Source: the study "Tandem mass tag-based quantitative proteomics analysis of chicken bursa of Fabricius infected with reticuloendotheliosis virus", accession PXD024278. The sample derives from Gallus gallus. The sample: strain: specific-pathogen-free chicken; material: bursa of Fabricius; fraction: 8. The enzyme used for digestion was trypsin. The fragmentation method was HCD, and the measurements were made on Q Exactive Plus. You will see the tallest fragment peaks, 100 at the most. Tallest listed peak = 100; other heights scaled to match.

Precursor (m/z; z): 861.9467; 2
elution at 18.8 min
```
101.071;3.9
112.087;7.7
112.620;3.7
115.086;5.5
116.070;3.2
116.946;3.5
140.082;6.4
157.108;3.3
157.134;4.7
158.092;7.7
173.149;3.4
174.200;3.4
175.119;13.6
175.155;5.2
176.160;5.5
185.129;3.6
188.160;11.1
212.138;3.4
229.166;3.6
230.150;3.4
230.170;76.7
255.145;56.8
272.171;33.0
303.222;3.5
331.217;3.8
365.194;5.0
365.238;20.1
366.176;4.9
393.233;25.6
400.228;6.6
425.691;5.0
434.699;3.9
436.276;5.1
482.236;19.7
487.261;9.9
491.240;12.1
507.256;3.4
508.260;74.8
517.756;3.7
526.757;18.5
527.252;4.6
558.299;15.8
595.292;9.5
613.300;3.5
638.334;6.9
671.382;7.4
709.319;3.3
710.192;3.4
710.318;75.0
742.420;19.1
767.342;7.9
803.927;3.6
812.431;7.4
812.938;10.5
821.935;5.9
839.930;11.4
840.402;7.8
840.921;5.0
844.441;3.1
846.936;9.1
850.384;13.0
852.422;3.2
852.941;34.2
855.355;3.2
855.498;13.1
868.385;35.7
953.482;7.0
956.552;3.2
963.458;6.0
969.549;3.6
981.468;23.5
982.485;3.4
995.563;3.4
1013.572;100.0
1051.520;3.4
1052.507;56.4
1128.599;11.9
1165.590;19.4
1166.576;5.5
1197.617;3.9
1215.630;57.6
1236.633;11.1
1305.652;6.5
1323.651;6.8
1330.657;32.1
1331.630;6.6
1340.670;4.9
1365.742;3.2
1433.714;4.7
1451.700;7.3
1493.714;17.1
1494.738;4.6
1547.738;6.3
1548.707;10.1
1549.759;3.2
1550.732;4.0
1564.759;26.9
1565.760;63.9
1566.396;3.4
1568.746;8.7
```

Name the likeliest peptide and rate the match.
(tmt)-YN(deam)SDGTIAIASQPR
Posterior probability: 99%

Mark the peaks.
  175.119 y1 +R
  272.171 y2 +P
  400.228 y3 +Q
  487.261 y4 +S
  558.299 y5 +A
  671.382 y6 +I
  742.420 y7 +A
  855.498 y8 +I
  956.552 y9 +T
  1013.572 y10 +G
  1128.599 y11 +D
  1215.630 y12 +S
  1330.657 y13 +N(deam)
  393.233 b1 +(tmt)-Y
  508.260 b2 +N(deam)
  595.292 b3 +S
  710.318 b4 +D
  767.342 b5 +G
  868.385 b6 +T
  981.468 b7 +I
  1052.507 b8 +A
  1165.590 b9 +I
  1236.633 b10 +A
  1323.651 b11 +S
  157.108 y1-H2O
  158.092 y1-NH3
  255.145 y2-NH3
  995.563 y10-H2O
  1197.617 y12-H2O
  850.384 b6-H2O
  963.458 b7-H2O
  1305.652 b11-H2O
  1433.714 b12-H2O
  365.238 a1
  953.482 a7
  852.941 prec-H2O²⁺
  157.134 internal-IA-CO
  185.129 internal-IA
  101.071 imm. Q
  112.087 imm. R-NH3
  230.170 whole tag

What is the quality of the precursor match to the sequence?
The mass error is +0.1 ppm, as the calculated m/z is 861.9466.

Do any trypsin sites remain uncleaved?
Zero.

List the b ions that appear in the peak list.
b1, b2, b3, b4, b5, b6, b7, b8, b9, b10 and b11.

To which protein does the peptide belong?
Succinyl-CoA:3-ketoacid-coenzyme A transferase (OXCT1, Q5F3M8), residues 174 to 187; it is shared, with other genes numbering 1.